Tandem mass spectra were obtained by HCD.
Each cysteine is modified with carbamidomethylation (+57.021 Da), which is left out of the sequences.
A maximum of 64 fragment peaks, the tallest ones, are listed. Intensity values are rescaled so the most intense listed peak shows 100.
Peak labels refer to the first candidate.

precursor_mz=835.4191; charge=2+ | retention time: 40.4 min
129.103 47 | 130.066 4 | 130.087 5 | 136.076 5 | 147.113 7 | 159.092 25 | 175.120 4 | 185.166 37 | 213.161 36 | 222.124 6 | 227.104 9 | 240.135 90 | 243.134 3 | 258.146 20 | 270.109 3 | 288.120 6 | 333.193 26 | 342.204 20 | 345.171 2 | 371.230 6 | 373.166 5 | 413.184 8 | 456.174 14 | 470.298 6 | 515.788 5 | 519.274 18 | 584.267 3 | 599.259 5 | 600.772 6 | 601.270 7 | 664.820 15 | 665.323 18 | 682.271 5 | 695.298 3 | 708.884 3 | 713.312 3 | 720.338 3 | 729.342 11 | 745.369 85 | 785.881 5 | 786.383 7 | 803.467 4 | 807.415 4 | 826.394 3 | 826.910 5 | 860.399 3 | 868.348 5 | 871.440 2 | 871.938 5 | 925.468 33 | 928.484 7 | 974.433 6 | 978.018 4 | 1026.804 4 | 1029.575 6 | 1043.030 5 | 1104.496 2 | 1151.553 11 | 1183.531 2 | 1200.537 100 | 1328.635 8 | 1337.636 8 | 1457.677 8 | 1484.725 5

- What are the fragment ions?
  147.113 -> y1 +K | 333.193 -> y2 +W | 519.274 -> y3 +W | 745.369 -> y5 +PE | 860.399 -> y6 +D | 974.433 -> y7 +N | 1200.537 -> y9 +PE | 600.772 -> y9²⁺ | 1328.635 -> y10 +K | 664.820 -> y10²⁺ | 1457.677 -> y11 +E | 729.342 -> y11²⁺ | 785.881 -> y12²⁺ +I | 213.161 -> b2 +VI | 342.204 -> b3 +E | 470.298 -> b4 +K | 925.468 -> b8 | 1151.553 -> b10 +PE | 1337.636 -> b11 +W | 129.103 -> y1-H2O | 130.087 -> y1-NH3 | 720.338 -> y11-H2O²⁺ | 185.166 -> a2 | 826.910 -> p-NH3²⁺ | 227.104 -> int PE | 240.135 -> int EK-H2O | 243.134 -> int IE | 258.146 -> int EK | 345.171 -> int WW-CO | 371.230 -> int IEK | 373.166 -> int WW | 413.184 -> int PEW | 456.174 -> int PEND | 682.271 -> int PENDPE | 159.092 -> imm. W | 601.270 -> y9²⁺ iso1 | 665.323 -> y10²⁺ iso1 | 786.383 -> y12²⁺ iso1

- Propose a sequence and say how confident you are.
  {"VIEKPENDPEWWK": "99%"}

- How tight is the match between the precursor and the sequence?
  m/z (calc) = 835.4147; error = +5.3 ppm.

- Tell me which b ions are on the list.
  b2, b3, b4, b8, b10 and b11.

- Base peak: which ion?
  The ion y9 gives the peak at m/z 1200.537; it corresponds to the last 9 residues (PENDPEWWK), charge 1+.